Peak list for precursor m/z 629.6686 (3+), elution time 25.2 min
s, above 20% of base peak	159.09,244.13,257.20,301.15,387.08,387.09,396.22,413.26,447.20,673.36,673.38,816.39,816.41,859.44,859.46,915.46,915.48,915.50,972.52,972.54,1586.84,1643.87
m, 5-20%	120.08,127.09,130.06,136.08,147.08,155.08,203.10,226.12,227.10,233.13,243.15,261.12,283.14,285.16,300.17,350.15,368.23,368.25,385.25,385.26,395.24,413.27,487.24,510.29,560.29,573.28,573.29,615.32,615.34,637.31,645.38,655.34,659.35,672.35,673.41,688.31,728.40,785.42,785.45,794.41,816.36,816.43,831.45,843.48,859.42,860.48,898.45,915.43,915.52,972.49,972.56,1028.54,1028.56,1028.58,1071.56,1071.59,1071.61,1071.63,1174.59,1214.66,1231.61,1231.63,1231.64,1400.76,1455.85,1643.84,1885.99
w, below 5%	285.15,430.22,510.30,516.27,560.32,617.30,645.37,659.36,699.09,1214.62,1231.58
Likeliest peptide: KNGIPYWIVKNSWGPQ (near certain)
Formula: C90H131N23O22
Error: +0.0 ppm
Cleavages seen: 13 of 15
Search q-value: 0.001
Observed mass: 1885.984 Da
Order not shown by the fragments: K1-N2, N11-S12
Peaks accounted for: {"127.09": "internal GP-CO", "136.08": "imm(Y)", "147.08": "y1", "155.08": "internal GP", "159.09": "imm(W)", "226.12": "b2-NH3", "227.10": "y2-NH3", "233.13": "internal PY-CO", "243.15": "b2", "244.13": "y2", "261.12": "internal PY", "283.14": "b3-NH3", "285.15": "internal NGI", "300.17": "b3", "301.15": "y3", "350.15": "internal YW", "385.25": "a4", "395.24": "b4-H2O", "396.22": "b4-NH3", "413.26": "b4", "430.22": "b7²⁺", "447.20": "internal PYW", "487.24": "y4", "510.30": "b5", "560.29": "internal IPYW", "645.37": "a6", "655.34": "b6-H2O", "659.35": "internal PYWIV", "673.36": "b6", "688.31": "y6", "785.42": "b13-NH3²⁺", "794.41": "y13²⁺", "816.39": "y7", "831.45": "a7", "859.44": "b7", "898.45": "y8-NH3", "915.46": "y8", "972.54": "b8", "1028.54": "y9", "1071.59": "b9", "1214.62": "y10", "1400.76": "b12", "1586.84": "b13", "1643.87": "b14"}

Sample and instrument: The sample derives from Homo sapiens. The sample: run type: fraction series; strain: IHW09072; material: HLA-homozygous B lymphoblastoid cells; medium: RPMI with 15% fetal bovine serum and sodium pyruvate; extract: HLA-DQ-bound peptides (SPVL3 antibody affinity eluate); fraction: RP-HPLC fraction 24. The analysis was done without digesting the sample with a protease. The instrument in this experiment was TripleTOF 5600.